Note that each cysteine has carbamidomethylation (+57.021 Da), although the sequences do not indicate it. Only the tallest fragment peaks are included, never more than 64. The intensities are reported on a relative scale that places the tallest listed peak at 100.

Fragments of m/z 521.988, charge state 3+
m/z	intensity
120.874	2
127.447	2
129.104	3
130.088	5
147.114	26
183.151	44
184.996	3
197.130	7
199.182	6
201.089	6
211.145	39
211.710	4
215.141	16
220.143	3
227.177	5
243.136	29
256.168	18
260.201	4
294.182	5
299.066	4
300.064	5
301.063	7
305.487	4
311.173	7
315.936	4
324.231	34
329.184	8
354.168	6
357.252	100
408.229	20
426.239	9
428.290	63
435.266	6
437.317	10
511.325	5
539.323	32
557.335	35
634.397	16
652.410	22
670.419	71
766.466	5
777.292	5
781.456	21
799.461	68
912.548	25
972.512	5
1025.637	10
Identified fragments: [(129.104, "y1-H2O+"), (130.088, "y1-NH3+"), (147.114, "y1+"), (183.151, "PI-CO internal"), (199.182, "IL-CO internal"), (201.089, "EA internal"), (211.145, "PI internal"), (215.141, "LE-CO internal"), (227.177, "IL internal"), (243.136, "LE internal"), (260.201, "y2+"), (311.173, "b3-H2O+"), (324.231, "PIL internal"), (329.184, "b3+"), (357.252, "y3+"), (408.229, "b4-H2O+"), (426.239, "b4+"), (428.290, "y4+"), (437.317, "PILL internal"), (511.325, "a5+"), (539.323, "b5+"), (557.335, "y5+"), (634.397, "b6-H2O+"), (652.410, "b6+"), (670.419, "y6+"), (781.456, "y7-H2O+"), (799.461, "y7+"), (912.548, "y8+"), (1025.637, "y9+")]
Top hit: LSQPILLELEAPLK
Estimated confidence: 99%
Next best: n/a
PTMs: none
Elemental formula: C73H126N16O21
Backbone bonds with an ion: 11 of 13
Measured neutral mass: 1562.942 Da
Order not fixed by the main ion series: L1-Q3

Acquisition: Source species: Homo sapiens. The spectra were recorded with HCD fragmentation.